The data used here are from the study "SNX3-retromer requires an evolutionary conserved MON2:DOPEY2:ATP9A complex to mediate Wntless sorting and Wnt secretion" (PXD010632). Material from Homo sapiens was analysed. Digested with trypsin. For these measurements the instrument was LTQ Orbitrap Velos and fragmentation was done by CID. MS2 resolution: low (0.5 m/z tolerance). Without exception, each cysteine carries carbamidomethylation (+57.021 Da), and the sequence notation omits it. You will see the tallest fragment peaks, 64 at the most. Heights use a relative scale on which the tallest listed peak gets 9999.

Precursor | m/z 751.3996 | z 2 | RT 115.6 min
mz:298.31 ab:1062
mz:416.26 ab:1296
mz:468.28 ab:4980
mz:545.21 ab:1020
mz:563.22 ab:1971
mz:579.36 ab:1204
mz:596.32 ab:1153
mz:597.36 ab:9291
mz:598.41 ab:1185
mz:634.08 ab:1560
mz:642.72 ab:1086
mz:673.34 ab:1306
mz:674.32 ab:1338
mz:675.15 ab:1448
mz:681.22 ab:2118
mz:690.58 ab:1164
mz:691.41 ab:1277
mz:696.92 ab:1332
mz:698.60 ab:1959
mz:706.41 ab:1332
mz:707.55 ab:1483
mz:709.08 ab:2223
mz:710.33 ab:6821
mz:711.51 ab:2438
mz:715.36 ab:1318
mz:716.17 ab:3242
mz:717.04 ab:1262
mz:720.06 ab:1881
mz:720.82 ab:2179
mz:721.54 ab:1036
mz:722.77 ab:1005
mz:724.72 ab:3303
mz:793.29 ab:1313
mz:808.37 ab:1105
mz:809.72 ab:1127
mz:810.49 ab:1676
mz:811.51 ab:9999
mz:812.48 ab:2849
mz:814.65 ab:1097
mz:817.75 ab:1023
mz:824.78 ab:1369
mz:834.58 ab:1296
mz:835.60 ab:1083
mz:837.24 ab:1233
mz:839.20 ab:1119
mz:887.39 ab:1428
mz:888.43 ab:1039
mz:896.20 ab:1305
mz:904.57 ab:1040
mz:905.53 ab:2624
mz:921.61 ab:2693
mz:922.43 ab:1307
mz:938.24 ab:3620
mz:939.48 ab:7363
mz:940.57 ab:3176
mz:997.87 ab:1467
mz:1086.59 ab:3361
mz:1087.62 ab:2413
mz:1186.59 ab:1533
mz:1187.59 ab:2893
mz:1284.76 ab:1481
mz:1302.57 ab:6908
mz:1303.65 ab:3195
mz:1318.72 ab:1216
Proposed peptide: AQDTFQTIEGIIR[+10.0083] - 99%
Monoisotopic mass: 1500.7812 Da
Precursor error: +2.3 ppm
Bond coverage: 10 of 12
Protein match: Serine/threonine-protein kinase SMG1 (SMG1, Q96Q15)
Measured neutral mass: 1500.785 Da
Residues whose order the peaks leave open: G10-I11, I12-R13
Marked peaks:
mz:298.31 ab:1062 <y2>
mz:416.26 ab:1296 <b4>
mz:468.28 ab:4980 <y4>
mz:545.21 ab:1020 <b5-H2O>
mz:563.22 ab:1971 <b5>
mz:579.36 ab:1204 <y5-H2O>
mz:596.32 ab:1153 <?>
mz:597.36 ab:9291 <y5>
mz:598.41 ab:1185 <y5+i>
mz:634.08 ab:1560 <?>
mz:642.72 ab:1086 <?>
mz:673.34 ab:1306 <b6-H2O>
mz:674.32 ab:1338 <b6-NH3>
mz:675.15 ab:1448 <?>
mz:681.22 ab:2118 <?>
mz:690.58 ab:1164 <?>
mz:691.41 ab:1277 <b6>
mz:696.92 ab:1332 <?>
mz:698.60 ab:1959 <?>
mz:706.41 ab:1332 <?>
mz:707.55 ab:1483 <?>
mz:709.08 ab:2223 <?>
mz:710.33 ab:6821 <y6>
mz:711.51 ab:2438 <y6+i>
mz:715.36 ab:1318 <?>
mz:716.17 ab:3242 <y12^2>
mz:717.04 ab:1262 <?>
mz:720.06 ab:1881 <?>
mz:720.82 ab:2179 <?>
mz:721.54 ab:1036 <?>
mz:722.77 ab:1005 <?>
mz:724.72 ab:3303 <?>
mz:793.29 ab:1313 <?>
mz:808.37 ab:1105 <?>
mz:809.72 ab:1127 <?>
mz:810.49 ab:1676 <?>
mz:811.51 ab:9999 <y7>
mz:812.48 ab:2849 <y7+i>
mz:814.65 ab:1097 <?>
mz:817.75 ab:1023 <?>
mz:824.78 ab:1369 <?>
mz:834.58 ab:1296 <?>
mz:835.60 ab:1083 <?>
mz:837.24 ab:1233 <?>
mz:839.20 ab:1119 <?>
mz:887.39 ab:1428 <b8-H2O>
mz:888.43 ab:1039 <b8-H2O+i>
mz:896.20 ab:1305 <?>
mz:904.57 ab:1040 <?>
mz:905.53 ab:2624 <b8>
mz:921.61 ab:2693 <?>
mz:922.43 ab:1307 <?>
mz:938.24 ab:3620 <?>
mz:939.48 ab:7363 <y8>
mz:940.57 ab:3176 <y8+i>
mz:997.87 ab:1467 <?>
mz:1086.59 ab:3361 <y9>
mz:1087.62 ab:2413 <y9+i>
mz:1186.59 ab:1533 <b11-H2O>
mz:1187.59 ab:2893 <y10>
mz:1284.76 ab:1481 <?>
mz:1302.57 ab:6908 <y11>
mz:1303.65 ab:3195 <y11+i>
mz:1318.72 ab:1216 <?>